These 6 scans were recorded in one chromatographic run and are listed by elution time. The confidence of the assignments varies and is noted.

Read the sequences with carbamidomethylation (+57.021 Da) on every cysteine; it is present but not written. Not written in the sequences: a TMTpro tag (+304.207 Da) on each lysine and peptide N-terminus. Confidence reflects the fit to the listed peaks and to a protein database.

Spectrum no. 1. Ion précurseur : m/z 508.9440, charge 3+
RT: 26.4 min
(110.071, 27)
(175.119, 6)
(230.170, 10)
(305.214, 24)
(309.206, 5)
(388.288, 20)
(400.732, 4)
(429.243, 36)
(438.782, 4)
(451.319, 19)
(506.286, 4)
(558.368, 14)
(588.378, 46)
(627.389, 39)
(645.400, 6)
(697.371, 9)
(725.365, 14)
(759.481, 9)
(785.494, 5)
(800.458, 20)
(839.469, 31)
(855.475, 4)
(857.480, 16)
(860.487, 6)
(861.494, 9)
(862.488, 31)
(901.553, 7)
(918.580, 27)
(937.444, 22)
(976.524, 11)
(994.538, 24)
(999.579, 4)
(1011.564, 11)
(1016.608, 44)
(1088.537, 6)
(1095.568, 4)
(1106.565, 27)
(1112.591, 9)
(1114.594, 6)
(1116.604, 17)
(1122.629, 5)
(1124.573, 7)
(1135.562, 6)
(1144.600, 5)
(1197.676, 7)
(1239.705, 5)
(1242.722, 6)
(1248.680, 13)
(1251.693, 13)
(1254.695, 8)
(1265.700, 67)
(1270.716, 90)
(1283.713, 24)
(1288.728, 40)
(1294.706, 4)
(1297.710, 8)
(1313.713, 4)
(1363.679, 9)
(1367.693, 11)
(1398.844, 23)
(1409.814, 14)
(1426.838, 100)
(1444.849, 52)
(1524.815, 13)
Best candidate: PRS(+79.97)PDHK
Match confidence: 0.95
Also possible: none
Elemental formula: C51[13C]14H108N15[15N]4O20P | Backbone bonds with an ion: 4 of 6 | Taxon: Rattus norvegicus | Specificity: one end was not made by the enzyme
Assigned peaks:
(110.071, 27) imm. H
(175.119, 6) ?
(230.170, 10) ?
(305.214, 24) tag ion
(309.206, 5) ?
(388.288, 20) ?
(400.732, 4) y4++
(429.243, 36) ?
(438.782, 4) ?
(451.319, 19) y1
(506.286, 4) ?
(558.368, 14) b2
(588.378, 46) y2
(627.389, 39) b3-H3PO4
(645.400, 6) ?
(697.371, 9) a3
(725.365, 14) b3
(759.481, 9) ?
(785.494, 5) ?
(800.458, 20) y4
(839.469, 31) b5-H3PO4
(855.475, 4) ?
(857.480, 16) ?
(860.487, 6) ?
(861.494, 9) ?
(862.488, 31) ?
(901.553, 7) ?
(918.580, 27) ?
(937.444, 22) b5
(976.524, 11) b6-H3PO4
(994.538, 24) ?
(999.579, 4) ?
(1011.564, 11) ?
(1016.608, 44) ?
(1088.537, 6) ?
(1095.568, 4) ?
(1106.565, 27) ?
(1112.591, 9) ?
(1114.594, 6) ?
(1116.604, 17) ?
(1122.629, 5) ?
(1124.573, 7) ?
(1135.562, 6) ?
(1144.600, 5) ?
(1197.676, 7) ?
(1239.705, 5) ?
(1242.722, 6) ?
(1248.680, 13) ?
(1251.693, 13) ?
(1254.695, 8) ?
(1265.700, 67) ?
(1270.716, 90) ?
(1283.713, 24) ?
(1288.728, 40) ?
(1294.706, 4) ?
(1297.710, 8) ?
(1313.713, 4) ?
(1363.679, 9) ?
(1367.693, 11) ?
(1398.844, 23) ?
(1409.814, 14) ?
(1426.838, 100) ?
(1444.849, 52) ?
(1524.815, 13) precursor

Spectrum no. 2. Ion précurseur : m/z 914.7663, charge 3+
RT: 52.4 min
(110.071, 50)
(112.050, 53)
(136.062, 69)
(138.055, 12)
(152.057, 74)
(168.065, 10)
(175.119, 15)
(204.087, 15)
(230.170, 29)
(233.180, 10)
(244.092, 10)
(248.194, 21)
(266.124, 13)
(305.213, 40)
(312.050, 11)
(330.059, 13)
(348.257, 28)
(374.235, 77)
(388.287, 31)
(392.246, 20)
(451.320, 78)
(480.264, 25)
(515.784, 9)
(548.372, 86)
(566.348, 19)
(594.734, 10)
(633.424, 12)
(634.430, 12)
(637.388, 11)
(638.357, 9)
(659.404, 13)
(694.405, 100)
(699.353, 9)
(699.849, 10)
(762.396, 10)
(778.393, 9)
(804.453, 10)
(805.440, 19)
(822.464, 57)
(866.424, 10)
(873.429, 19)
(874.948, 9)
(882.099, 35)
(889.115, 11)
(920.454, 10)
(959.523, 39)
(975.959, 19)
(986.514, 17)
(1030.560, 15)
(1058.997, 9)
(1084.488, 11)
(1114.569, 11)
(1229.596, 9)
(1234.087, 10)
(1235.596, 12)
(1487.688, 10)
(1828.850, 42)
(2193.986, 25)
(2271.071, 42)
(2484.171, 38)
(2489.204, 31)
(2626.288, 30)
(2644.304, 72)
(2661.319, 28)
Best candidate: SPGS(+79.97)EEIQN(+0.98)QEQAHQGADK
Match confidence: 0.75
Also possible: none
Assigned peaks:
(110.071, 50) imm. H
(112.050, 53) ?
(136.062, 69) ?
(138.055, 12) ?
(152.057, 74) ?
(168.065, 10) ?
(175.119, 15) ?
(204.087, 15) ?
(230.170, 29) ?
(233.180, 10) ?
(244.092, 10) GAD internal
(248.194, 21) ?
(266.124, 13) ?
(305.213, 40) tag ion
(312.050, 11) ?
(330.059, 13) ?
(348.257, 28) ?
(374.235, 77) ?
(388.287, 31) ?
(392.246, 20) b1
(451.320, 78) y1
(480.264, 25) y6++
(515.784, 9) y7++
(548.372, 86) ?
(566.348, 19) y2
(594.734, 10) ?
(633.424, 12) ?
(634.430, 12) ?
(637.388, 11) y3
(638.357, 9) ?
(659.404, 13) ?
(694.405, 100) y4
(699.353, 9) y10-H2O++
(699.849, 10) y10-NH3++
(762.396, 10) ?
(778.393, 9) ?
(804.453, 10) y5-H2O
(805.440, 19) y5-NH3
(822.464, 57) y5
(866.424, 10) ?
(873.429, 19) b6-H3PO4
(874.948, 9) ?
(882.099, 35) ?
(889.115, 11) ?
(920.454, 10) ?
(959.523, 39) y6
(975.959, 19) b15-H3PO4++
(986.514, 17) b7-H3PO4
(1030.560, 15) y7
(1058.997, 9) ?
(1084.488, 11) b7
(1114.569, 11) b8-H3PO4
(1229.596, 9) b9-H3PO4
(1234.087, 10) ?
(1235.596, 12) ?
(1487.688, 10) ?
(1828.850, 42) ?
(2193.986, 25) b18-H3PO4
(2271.071, 42) ?
(2484.171, 38) ?
(2489.204, 31) ?
(2626.288, 30) ?
(2644.304, 72) ?
(2661.319, 28) ?

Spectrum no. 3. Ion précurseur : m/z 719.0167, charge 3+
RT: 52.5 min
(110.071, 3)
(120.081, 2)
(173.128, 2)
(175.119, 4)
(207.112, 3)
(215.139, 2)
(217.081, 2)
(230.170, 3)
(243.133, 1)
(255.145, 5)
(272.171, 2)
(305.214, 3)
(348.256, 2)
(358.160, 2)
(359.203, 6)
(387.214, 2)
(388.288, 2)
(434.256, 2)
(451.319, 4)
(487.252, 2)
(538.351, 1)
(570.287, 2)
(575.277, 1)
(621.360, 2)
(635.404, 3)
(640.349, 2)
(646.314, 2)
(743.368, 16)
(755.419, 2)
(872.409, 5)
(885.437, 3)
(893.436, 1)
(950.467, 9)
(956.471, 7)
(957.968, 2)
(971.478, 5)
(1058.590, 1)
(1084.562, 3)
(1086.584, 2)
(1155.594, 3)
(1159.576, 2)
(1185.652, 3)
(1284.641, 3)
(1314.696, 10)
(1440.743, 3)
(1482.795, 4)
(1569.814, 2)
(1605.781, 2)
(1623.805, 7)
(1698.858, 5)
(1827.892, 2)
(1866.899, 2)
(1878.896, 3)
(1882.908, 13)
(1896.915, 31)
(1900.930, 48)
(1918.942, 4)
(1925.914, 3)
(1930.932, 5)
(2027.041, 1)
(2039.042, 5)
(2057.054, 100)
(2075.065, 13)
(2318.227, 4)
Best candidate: ENS(+79.97)REALVEPASESPR
Match confidence: 0.99
Also possible: none
Elemental formula: C80[13C]7H145N24[15N]2O35P | Backbone bonds with an ion: 13 of 15 | Taxon: Rattus norvegicus
Assigned peaks:
(110.071, 3) ?
(120.081, 2) ?
(173.128, 2) ?
(175.119, 4) y1
(207.112, 3) ?
(215.139, 2) ?
(217.081, 2) ?
(230.170, 3) ?
(243.133, 1) ?
(255.145, 5) y2-NH3
(272.171, 2) y2
(305.214, 3) tag ion
(348.256, 2) ?
(358.160, 2) ?
(359.203, 6) y3
(387.214, 2) b4-H3PO4++
(388.288, 2) ?
(434.256, 2) b1
(451.319, 4) ?
(487.252, 2) b6-H3PO4++
(538.351, 1) ?
(570.287, 2) ?
(575.277, 1) y5
(621.360, 2) ?
(635.404, 3) ?
(640.349, 2) ?
(646.314, 2) y6
(743.368, 16) y7
(755.419, 2) ?
(872.409, 5) y8
(885.437, 3) ?
(893.436, 1) ?
(950.467, 9) ?
(956.471, 7) ?
(957.968, 2) ?
(971.478, 5) y9
(1058.590, 1) ?
(1084.562, 3) y10
(1086.584, 2) b7-H3PO4
(1155.594, 3) y11
(1159.576, 2) ?
(1185.652, 3) b8-H3PO4
(1284.641, 3) y12
(1314.696, 10) b9-H3PO4
(1440.743, 3) y13
(1482.795, 4) b11-H3PO4
(1569.814, 2) b12-H3PO4
(1605.781, 2) ?
(1623.805, 7) y15-H3PO4
(1698.858, 5) b13-H3PO4
(1827.892, 2) ?
(1866.899, 2) ?
(1878.896, 3) ?
(1882.908, 13) ?
(1896.915, 31) ?
(1900.930, 48) ?
(1918.942, 4) ?
(1925.914, 3) ?
(1930.932, 5) ?
(2027.041, 1) ?
(2039.042, 5) ?
(2057.054, 100) ?
(2075.065, 13) ?
(2318.227, 4) ?

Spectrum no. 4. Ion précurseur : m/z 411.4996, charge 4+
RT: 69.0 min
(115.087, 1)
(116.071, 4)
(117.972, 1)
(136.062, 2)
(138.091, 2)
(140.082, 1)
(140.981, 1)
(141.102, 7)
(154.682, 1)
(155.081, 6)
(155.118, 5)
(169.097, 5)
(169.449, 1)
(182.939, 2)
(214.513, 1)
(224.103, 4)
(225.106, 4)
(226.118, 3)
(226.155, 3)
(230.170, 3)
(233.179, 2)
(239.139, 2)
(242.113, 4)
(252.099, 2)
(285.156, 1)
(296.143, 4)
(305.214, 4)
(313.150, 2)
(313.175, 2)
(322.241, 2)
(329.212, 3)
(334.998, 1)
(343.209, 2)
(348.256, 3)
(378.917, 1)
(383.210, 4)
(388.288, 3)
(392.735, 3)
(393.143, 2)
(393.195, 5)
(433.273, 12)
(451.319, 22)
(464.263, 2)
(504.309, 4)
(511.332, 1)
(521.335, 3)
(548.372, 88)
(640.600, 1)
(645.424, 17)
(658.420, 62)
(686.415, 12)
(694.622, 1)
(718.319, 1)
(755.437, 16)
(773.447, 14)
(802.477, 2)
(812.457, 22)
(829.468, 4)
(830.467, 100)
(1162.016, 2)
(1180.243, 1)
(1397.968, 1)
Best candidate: QAS(-18.01)ISGPAPPK
Match confidence: 0.50
Also possible: QASIS(-18.01)GPAPPK, probability 0.40
Localization is not certain.
Assigned peaks under the best match:
(115.087, 1) ?
(116.071, 4) ?
(117.972, 1) ?
(136.062, 2) ?
(138.091, 2) ?
(140.082, 1) ?
(140.981, 1) ?
(141.102, 7) PA-CO internal
(154.682, 1) ?
(155.081, 6) GP internal
(155.118, 5) ?
(169.097, 5) PA internal
(169.449, 1) ?
(182.939, 2) ?
(214.513, 1) ?
(224.103, 4) SGP-H2O internal
(225.106, 4) ?
(226.118, 3) GPA internal
(226.155, 3) ?
(230.170, 3) ?
(233.179, 2) ?
(239.139, 2) ?
(242.113, 4) SGP internal
(252.099, 2) ?
(285.156, 1) ?
(296.143, 4) ?
(305.214, 4) tag ion
(313.150, 2) SGPA internal
(313.175, 2) ?
(322.241, 2) ?
(329.212, 3) ?
(334.998, 1) ?
(343.209, 2) ?
(348.256, 3) ?
(378.917, 1) ?
(383.210, 4) ?
(388.288, 3) ?
(392.735, 3) ?
(393.143, 2) ?
(393.195, 5) ?
(433.273, 12) b1
(451.319, 22) y1
(464.263, 2) ?
(504.309, 4) b2
(511.332, 1) ?
(521.335, 3) ?
(548.372, 88) y2
(640.600, 1) ?
(645.424, 17) y3
(658.420, 62) a4
(686.415, 12) b4
(694.622, 1) ?
(718.319, 1) ?
(755.437, 16) b5-H2O
(773.447, 14) b5
(802.477, 2) a6
(812.457, 22) b6-H2O
(829.468, 4) ?
(830.467, 100) b6
(1162.016, 2) ?
(1180.243, 1) ?
(1397.968, 1) ?

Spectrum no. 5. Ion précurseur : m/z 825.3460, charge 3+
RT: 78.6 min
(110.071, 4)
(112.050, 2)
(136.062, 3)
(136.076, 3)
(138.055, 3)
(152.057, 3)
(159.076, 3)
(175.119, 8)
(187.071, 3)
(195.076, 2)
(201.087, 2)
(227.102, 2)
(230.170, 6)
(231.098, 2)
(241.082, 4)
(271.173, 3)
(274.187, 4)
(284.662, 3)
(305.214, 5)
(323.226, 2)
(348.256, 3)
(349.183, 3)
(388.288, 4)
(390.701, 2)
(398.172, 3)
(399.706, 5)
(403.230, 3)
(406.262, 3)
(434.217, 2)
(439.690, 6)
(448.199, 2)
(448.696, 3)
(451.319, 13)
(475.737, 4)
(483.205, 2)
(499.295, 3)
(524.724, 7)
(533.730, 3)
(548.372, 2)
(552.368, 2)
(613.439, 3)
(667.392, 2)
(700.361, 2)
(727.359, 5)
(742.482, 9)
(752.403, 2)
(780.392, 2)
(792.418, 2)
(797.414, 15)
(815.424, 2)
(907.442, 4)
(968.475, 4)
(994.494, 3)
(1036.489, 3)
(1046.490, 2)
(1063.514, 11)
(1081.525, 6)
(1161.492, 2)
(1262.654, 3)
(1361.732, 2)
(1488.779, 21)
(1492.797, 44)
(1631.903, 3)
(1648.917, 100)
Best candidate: GHS(+79.97)ETS(+79.97)TLSSQPS(+79.97)IDEVR
Match confidence: 0.65
Also possible: GHS(+79.97)ETS(+79.97)TLSS(+79.97)QPSIDEVR, probability 0.10; GHS(+79.97)ET(+79.97)STLSSQPS(+79.97)IDEVR, probability 0.05; GHS(+79.97)ETS(+79.97)TLS(+79.97)SQPSIDEVR, probability 0.05
Localization is not certain.
Assigned peaks under the best match:
(110.071, 4) imm. H
(112.050, 2) ?
(136.062, 3) ?
(136.076, 3) ?
(138.055, 3) ?
(152.057, 3) ?
(159.076, 3) ?
(175.119, 8) y1
(187.071, 3) ?
(195.076, 2) ?
(201.087, 2) ?
(227.102, 2) ?
(230.170, 6) ?
(231.098, 2) ?
(241.082, 4) ?
(271.173, 3) ?
(274.187, 4) y2
(284.662, 3) b3-H3PO4++
(305.214, 5) tag ion
(323.226, 2) ?
(348.256, 3) ?
(349.183, 3) b4-H3PO4++
(388.288, 4) ?
(390.701, 2) ?
(398.172, 3) b4++
(399.706, 5) b5-H3PO4++
(403.230, 3) y3
(406.262, 3) ?
(434.217, 2) ?
(439.690, 6) b5-H2O++
(448.199, 2) y7++
(448.696, 3) b5++
(451.319, 13) ?
(475.737, 4) ?
(483.205, 2) b6-H3PO4++
(499.295, 3) b2
(524.724, 7) ?
(533.730, 3) b7-H3PO4++
(548.372, 2) ?
(552.368, 2) ?
(613.439, 3) ?
(667.392, 2) ?
(700.361, 2) y6-H3PO4
(727.359, 5) ?
(742.482, 9) ?
(752.403, 2) ?
(780.392, 2) ?
(792.418, 2) ?
(797.414, 15) y7-H3PO4
(815.424, 2) ?
(907.442, 4) ?
(968.475, 4) ?
(994.494, 3) ?
(1036.489, 3) ?
(1046.490, 2) ?
(1063.514, 11) ?
(1081.525, 6) ?
(1161.492, 2) ?
(1262.654, 3) ?
(1361.732, 2) ?
(1488.779, 21) ?
(1492.797, 44) ?
(1631.903, 3) ?
(1648.917, 100) ?

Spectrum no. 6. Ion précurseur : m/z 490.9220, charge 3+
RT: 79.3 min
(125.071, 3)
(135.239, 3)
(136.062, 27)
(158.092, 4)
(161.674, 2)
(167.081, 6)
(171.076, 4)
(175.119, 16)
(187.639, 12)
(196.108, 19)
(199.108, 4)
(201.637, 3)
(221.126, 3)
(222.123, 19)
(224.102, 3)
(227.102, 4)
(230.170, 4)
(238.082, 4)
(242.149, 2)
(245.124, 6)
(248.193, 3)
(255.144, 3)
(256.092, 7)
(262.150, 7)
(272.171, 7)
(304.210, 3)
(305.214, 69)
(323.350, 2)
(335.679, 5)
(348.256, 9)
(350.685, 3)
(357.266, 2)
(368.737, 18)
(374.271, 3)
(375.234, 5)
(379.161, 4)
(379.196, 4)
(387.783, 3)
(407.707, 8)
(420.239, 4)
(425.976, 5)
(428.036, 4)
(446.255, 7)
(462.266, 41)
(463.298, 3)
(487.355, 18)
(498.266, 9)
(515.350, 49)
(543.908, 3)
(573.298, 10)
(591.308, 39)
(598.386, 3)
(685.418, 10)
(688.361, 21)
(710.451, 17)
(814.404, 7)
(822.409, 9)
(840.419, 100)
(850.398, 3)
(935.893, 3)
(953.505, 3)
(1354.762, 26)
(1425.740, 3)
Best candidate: PLTS(+79.97)PESLSR
Match confidence: 0.90
Also possible: PLT(+79.97)SPESLSR, probability 0.05
Localization is not certain.
Elemental formula: C54[13C]7H105N14[15N]2O23P | Backbone bonds with an ion: 7 of 9
Assigned peaks under the best match:
(125.071, 3) ?
(135.239, 3) ?
(136.062, 27) ?
(158.092, 4) y1-NH3
(161.674, 2) ?
(167.081, 6) ?
(171.076, 4) ?
(175.119, 16) y1
(187.639, 12) ?
(196.108, 19) ?
(199.108, 4) ?
(201.637, 3) ?
(221.126, 3) ?
(222.123, 19) ?
(224.102, 3) ?
(227.102, 4) ?
(230.170, 4) ?
(238.082, 4) ?
(242.149, 2) ?
(245.124, 6) y2-NH3
(248.193, 3) ?
(255.144, 3) ?
(256.092, 7) ?
(262.150, 7) y2
(272.171, 7) ?
(304.210, 3) ?
(305.214, 69) tag ion
(323.350, 2) ?
(335.679, 5) y6-H2O++
(348.256, 9) ?
(350.685, 3) ?
(357.266, 2) ?
(368.737, 18) ?
(374.271, 3) a1
(375.234, 5) y3
(379.161, 4) ?
(379.196, 4) y7-H3PO4++
(387.783, 3) ?
(407.707, 8) ?
(420.239, 4) ?
(425.976, 5) ?
(428.036, 4) ?
(446.255, 7) ?
(462.266, 41) y4
(463.298, 3) ?
(487.355, 18) a2
(498.266, 9) ?
(515.350, 49) b2
(543.908, 3) ?
(573.298, 10) y5-H2O
(591.308, 39) y5
(598.386, 3) b3-H2O
(685.418, 10) b4-H3PO4
(688.361, 21) y6
(710.451, 17) ?
(814.404, 7) ?
(822.409, 9) ?
(840.419, 100) ?
(850.398, 3) ?
(935.893, 3) ?
(953.505, 3) ?
(1354.762, 26) ?
(1425.740, 3) ?

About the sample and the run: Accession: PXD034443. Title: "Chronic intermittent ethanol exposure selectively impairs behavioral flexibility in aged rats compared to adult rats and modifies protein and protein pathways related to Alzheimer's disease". Source organism: Rattus norvegicus. Experimental condition: material: hippocampus; time: aged (70 weeks old at start); extract: phosphopeptide enrichment; tmt mix: ethanol gavage and water gavage rats; fraction: 11. Protease used: trypsin. Note that the instrument was Q Exactive HF.